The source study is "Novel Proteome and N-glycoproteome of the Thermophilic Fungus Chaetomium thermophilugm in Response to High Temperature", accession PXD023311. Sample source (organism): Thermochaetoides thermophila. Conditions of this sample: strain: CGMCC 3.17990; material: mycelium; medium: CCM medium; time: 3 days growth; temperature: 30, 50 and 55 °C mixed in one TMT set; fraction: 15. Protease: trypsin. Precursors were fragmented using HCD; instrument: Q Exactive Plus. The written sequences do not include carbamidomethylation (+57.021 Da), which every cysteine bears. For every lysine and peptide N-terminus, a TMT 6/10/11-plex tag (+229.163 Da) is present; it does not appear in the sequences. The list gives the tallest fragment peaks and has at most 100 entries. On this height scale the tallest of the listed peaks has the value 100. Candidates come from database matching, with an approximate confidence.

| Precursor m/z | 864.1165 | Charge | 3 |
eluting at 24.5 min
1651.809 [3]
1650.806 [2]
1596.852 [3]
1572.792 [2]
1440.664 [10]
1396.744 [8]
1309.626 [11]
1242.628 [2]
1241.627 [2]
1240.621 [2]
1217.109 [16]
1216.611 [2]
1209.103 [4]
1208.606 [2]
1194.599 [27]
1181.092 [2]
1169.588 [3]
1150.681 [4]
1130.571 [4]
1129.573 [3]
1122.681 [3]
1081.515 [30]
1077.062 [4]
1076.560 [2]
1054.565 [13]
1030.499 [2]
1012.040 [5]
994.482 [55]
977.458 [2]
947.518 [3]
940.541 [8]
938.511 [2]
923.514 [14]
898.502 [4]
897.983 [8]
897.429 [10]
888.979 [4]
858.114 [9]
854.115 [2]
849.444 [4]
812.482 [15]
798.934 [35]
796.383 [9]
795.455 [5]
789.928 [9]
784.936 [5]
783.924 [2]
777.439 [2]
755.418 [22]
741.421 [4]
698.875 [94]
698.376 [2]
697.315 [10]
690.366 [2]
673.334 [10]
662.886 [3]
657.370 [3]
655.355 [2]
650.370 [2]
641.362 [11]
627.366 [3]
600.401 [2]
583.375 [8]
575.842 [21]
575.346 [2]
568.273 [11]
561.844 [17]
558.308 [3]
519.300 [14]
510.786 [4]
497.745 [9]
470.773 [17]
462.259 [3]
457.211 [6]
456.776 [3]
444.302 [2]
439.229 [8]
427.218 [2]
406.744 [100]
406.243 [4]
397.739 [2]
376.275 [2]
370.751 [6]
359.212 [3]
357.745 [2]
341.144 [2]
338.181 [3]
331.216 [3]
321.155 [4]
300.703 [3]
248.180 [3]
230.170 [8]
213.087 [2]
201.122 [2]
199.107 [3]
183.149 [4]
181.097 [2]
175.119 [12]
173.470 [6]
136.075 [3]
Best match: TIRPDQPIMDLSPTVEETYR
Certainty: near certain
Modified residues: only the fixed ones
Elemental formula: C110[13C]4H185N28[15N]O37S
Matched intensity: 82%
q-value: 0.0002
Protein: ubiquitinyl hydrolase 1 (CTHT_0061210, G0SF90)
Residues: 692-711
Precursor neutral mass: 2589.328 Da
Order taken from the database: P4-D5
Identified fragments: 136.075 Y immonium; 175.119 y1+; 181.097 internal PT-H2O; 199.107 internal PT; 201.122 internal LS; 213.087 internal PD; 230.170 tag ion; 300.703 b3++; 321.155 y2-NH3+; 331.216 b1+; 338.181 y2+; 341.144 internal PDQ; 397.739 b5-H2O++; 406.744 b5++; 427.218 internal PTVE; 439.229 y3+; 444.302 b2+; 457.211 internal PIMD; 462.259 b6-NH3++; 470.773 b6++; 497.745 y8++; 510.786 b7-NH3++; 519.300 b7++; 568.273 y4+; 575.842 b8++; 583.375 b3-NH3+; 600.401 b3+; 641.362 b9++; 690.366 b10-NH3++; 697.315 y5+; 698.875 b10++; 755.418 b11++; 789.928 b12-H2O++; 795.455 b5-NH3+; 796.383 y6+; 798.934 b12++; 812.482 b5+; 858.114 p-H2O+++; 888.979 b14-H2O++; 897.429 y7+; 897.983 b14++; 923.514 b6-NH3+; 938.511 b15-H2O++; 940.541 b6+; 947.518 b15++; 977.458 y8-NH3+; 994.482 y8+; 1012.040 b16++; 1076.560 b17++; 1077.062 b17++ M+1; 1081.515 y9+; 1122.681 a8+; 1130.571 y19++; 1150.681 b8+; 1194.599 y10+; 1208.606 b19++; 1209.103 b19++ M+1; 1309.626 y11+; 1396.744 b10+; 1440.664 y12+; 1596.852 b12+; 1650.806 y14+; 1651.809 y14+ M+1